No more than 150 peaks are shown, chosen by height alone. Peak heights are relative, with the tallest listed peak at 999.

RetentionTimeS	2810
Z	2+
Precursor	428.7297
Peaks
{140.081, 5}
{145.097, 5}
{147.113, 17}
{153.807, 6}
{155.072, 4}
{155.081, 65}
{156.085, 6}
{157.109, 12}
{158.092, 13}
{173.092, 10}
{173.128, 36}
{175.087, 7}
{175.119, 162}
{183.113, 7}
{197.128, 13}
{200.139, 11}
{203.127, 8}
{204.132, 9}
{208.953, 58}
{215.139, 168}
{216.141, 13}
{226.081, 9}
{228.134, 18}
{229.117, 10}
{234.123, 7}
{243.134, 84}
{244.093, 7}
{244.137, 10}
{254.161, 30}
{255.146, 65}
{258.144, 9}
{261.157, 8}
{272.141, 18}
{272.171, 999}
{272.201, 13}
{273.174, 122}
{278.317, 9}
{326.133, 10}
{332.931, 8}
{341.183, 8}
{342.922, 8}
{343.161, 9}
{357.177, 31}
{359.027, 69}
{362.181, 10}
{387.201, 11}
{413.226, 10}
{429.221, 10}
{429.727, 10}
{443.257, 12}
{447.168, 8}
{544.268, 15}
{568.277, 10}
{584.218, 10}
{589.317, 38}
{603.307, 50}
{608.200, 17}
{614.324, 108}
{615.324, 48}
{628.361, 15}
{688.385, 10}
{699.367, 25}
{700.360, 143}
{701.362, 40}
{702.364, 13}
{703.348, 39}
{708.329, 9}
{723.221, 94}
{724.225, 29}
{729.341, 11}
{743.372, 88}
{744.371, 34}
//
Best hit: IENLDPR
Reliability: secure, 99%
Could also be: none found
Mods: none | Chemical formula: C36H61N11O13 | Calculated mass: 855.4450 Da | Mass error: -0.2 ppm | Explained intensity: 66% | Bond coverage: 6 of 6
Fragment assignments:
m/z 157.109: y1-H2O
m/z 158.092: y1-NH3
m/z 175.119: y1
m/z 200.139: int. NL-CO
m/z 215.139: a2
m/z 216.141: a2 isotope
m/z 226.081: int. EN-H2O
m/z 228.134: int. NL
m/z 229.117: int. LD
m/z 243.134: b2
m/z 244.093: int. EN
m/z 244.137: b2 isotope
m/z 254.161: y2-H2O
m/z 255.146: y2-NH3
m/z 272.171: y2
m/z 273.174: y2 isotope
m/z 343.161: int. NLD
m/z 357.177: b3
m/z 387.201: y3
m/z 614.324: y5
m/z 615.324: y5 isotope
m/z 743.372: y6
m/z 744.371: y6 isotope

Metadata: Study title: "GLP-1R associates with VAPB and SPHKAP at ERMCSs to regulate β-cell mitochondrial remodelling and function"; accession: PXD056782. The biological source of the sample is Rattus norvegicus. Enzymatic digestion was performed using trypsin. Mass spectrometer Q Exactive, fragmentation HCD.